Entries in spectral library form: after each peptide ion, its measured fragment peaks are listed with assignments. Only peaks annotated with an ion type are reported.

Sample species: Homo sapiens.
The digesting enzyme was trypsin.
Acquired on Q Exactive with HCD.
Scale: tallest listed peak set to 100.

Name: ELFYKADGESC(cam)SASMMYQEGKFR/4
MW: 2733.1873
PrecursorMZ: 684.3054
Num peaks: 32
102.0551 27 a1
104.0531 24 imm(M)
120.0808 87 imm(F)
131.0814 14 SA-CO internal
133.0428 37 imm(C(cam))
136.0755 66 imm(Y)
159.0761 16 SA internal
175.1187 19 y1
215.1388 92 a2
219.0795 14 SM internal
243.1337 24 b2
322.1871 14 y2
372.1902 20 b3-H2O
464.2377 16 y7++
507.3022 40 y4
529.7566 29 y8++
535.2522 12 b4-H2O
595.2771 26 y9++
636.3456 39 y5
638.7928 54 y10++
674.3112 26 y11++
717.8268 54 y12++
764.4031 61 y6
797.8420 17 y13++
841.3564 16 y14++
849.4130 13 b7-H2O
927.4662 100 y7
1027.4233 13 y18++
1035.4755 14 b9-H2O
1058.5065 61 y8
1189.5479 19 y9
1276.5790 29 y10
Probability: 0.99

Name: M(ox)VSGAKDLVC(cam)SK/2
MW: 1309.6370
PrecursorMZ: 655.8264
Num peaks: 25
129.1021 50 y1-H2O
130.0860 10 y1-NH3
133.0430 12 imm(C(cam))
147.1126 21 y1
183.1128 10 b2-CH4SO
219.1160 79 a2
234.1447 26 y2
247.1108 25 b2
270.1448 6 b3-CH4SO
334.1423 12 b3
394.1750 43 y3
489.2567 7 y9++
493.2424 12 y4
532.7731 42 y10++
606.3275 17 y5
623.8251 100 precursor-CH4SO++
705.3221 7 b7
721.3524 25 y6
818.4083 9 b8
849.4485 19 y7
853.4793 9 b9-CH4SO
917.4729 9 b9
920.4838 8 y8
977.5073 29 y9
1064.5389 84 y10
Probability: 0.99

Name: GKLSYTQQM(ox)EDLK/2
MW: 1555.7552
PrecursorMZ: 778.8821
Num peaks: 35
129.1021 100 y1-H2O
130.0861 10 y1-NH3
136.0755 9 imm(Y)
147.1125 19 y1
169.0971 7 b2-NH3
186.1235 78 b2
242.1863 5 y2-H2O
260.1964 36 y2
281.1967 42 b3-H2O
299.2072 35 b3
357.2122 6 y3-H2O
375.2230 9 y3
386.2390 14 b4
504.2646 8 y4
521.3082 6 a5
549.3015 9 b5
587.3015 10 y5-CH4SO
651.3002 11 y5
746.8837 21 precursor-CH4SO++
762.3338 6 y6-NH3
769.8783 6 precursor-H2O++
770.3767 6 precursor-NH3++
843.4200 6 y7-CH4SO
890.3881 5 y7-NH3
907.4117 11 y7
944.4656 27 y8-CH4SO
1008.4639 35 y8
1107.5288 21 y9-CH4SO
1171.5255 22 y9
1194.5605 41 y10-CH4SO
1233.5731 9 b11-CH4SO
1258.5587 46 y10
1297.5718 12 b11
1307.6444 23 y11-CH4SO
1371.6438 20 y11
Probability: 0.99